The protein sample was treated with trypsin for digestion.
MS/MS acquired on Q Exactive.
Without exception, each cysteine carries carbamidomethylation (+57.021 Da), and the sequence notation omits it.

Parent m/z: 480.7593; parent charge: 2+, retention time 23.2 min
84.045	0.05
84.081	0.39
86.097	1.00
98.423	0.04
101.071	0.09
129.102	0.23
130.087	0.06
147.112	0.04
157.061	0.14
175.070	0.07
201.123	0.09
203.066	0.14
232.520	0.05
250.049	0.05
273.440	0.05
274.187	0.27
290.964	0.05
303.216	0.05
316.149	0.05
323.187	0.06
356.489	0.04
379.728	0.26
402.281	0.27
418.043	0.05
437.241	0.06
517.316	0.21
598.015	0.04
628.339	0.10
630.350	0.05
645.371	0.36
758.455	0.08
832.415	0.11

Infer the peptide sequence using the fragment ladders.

The precursor has m/z 480.7593 and charge 2+, which gives a neutral mass of 959.504 Da.

Stepping through the y ions from the C-terminus, beginning from water plus a proton (19.018):
y1 147.112: +128.094 = K
y2 303.216: +156.104 = R
y3 402.281: +99.065 = V
y4 517.316: +115.035 = D
y5 645.371: +128.055 = Q
y6 758.455: +113.084 = L/I
Subtract the last y ion from the whole peptide (MH+): 202.06 = a gap that may be D + S (this step gives no order)

b ladder from the N-terminus, baseline proton = 1.007:
b2 203.066: +202.059 = a gap that may be A + M, or D + S (this step gives no order)
b3 316.149: +113.083 = L/I

Together the steps give (202.059 Da)LQDVRK, with each open stretch written as its mass. L is written for L/I.

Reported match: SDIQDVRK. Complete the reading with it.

202.059 Da is SD, whose residues add up to 202.059.
Calculated mass 959.504 Da; observed 959.504 Da.

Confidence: very strong
Interpreted peaks: {"147.112": "y(1)", "303.216": "y(2)", "402.281": "y(3)", "517.316": "y(4)", "645.371": "y(5)", "323.187": "y(5)^2", "758.455": "y(6)", "379.728": "y(6)^2", "437.241": "y(7)^2", "203.066": "b(2)", "316.149": "b(3)", "129.102": "y(1)-H2O", "130.087": "y(1)-NH3", "628.339": "y(5)-NH3", "175.070": "a(2)", "84.045": "immonium Q-NH3", "84.081": "immonium K-NH3", "86.097": "immonium L/I", "101.071": "immonium Q"}